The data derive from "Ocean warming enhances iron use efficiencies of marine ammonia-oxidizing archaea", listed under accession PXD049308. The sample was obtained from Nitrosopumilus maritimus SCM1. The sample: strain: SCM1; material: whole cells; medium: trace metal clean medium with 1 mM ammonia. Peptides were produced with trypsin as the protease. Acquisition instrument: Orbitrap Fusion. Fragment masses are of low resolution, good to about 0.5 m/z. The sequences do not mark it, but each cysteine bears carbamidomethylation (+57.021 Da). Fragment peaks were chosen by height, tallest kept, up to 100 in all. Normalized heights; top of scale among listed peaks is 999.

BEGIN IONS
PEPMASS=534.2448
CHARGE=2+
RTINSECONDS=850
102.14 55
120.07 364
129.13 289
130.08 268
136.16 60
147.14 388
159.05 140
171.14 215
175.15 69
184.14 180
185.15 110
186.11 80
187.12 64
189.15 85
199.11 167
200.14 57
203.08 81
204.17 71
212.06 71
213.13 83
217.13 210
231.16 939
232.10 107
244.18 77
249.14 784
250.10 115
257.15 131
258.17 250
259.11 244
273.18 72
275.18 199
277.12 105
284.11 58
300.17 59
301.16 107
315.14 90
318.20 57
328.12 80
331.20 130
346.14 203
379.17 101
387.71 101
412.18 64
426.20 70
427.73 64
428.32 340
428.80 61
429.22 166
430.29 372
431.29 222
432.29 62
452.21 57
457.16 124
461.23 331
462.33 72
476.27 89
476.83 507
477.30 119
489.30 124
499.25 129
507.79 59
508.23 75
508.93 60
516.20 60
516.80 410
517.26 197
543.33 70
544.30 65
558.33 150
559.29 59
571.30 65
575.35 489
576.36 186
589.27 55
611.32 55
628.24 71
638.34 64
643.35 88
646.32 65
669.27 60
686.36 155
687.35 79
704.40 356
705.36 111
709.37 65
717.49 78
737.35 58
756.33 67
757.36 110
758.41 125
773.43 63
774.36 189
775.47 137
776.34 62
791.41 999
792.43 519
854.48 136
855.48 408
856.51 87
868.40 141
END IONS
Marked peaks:
147.14	y(1)
275.18	y(2)
461.23	y(3)
575.35	y(4)
704.40	y(5)
791.41	y(6)
277.12	b(2)
129.13	y(1)-H2O
257.15	y(2)-H2O
258.17	y(2)-NH3
558.33	y(4)-NH3
686.36	y(5)-H2O
773.43	y(6)-H2O
774.36	y(6)-NH3
346.14	b(3)-H2O
589.27	b(5)-H2O
102.14	a(1)
249.14	a(2)
120.07	Imm-F
159.05	Imm-W
462.33	y(3) 13C
559.29	y(4)-NH3 13C
576.36	y(4) 13C
705.36	y(5) 13C
792.43	y(6) 13C
Shortlist:
1. EFSENWQK (prob. 99%)
Modifications: none
Chemical formula: C48H66N12O16
Precursor error: +2.9 ppm
Matched intensity: 40%
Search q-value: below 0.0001
From protein: Uncharacterized protein (Nmar_1595, A9A613)
Location: 79-86
Organism: Nitrosopumilus maritimus
Observed mass: 1066.475 Da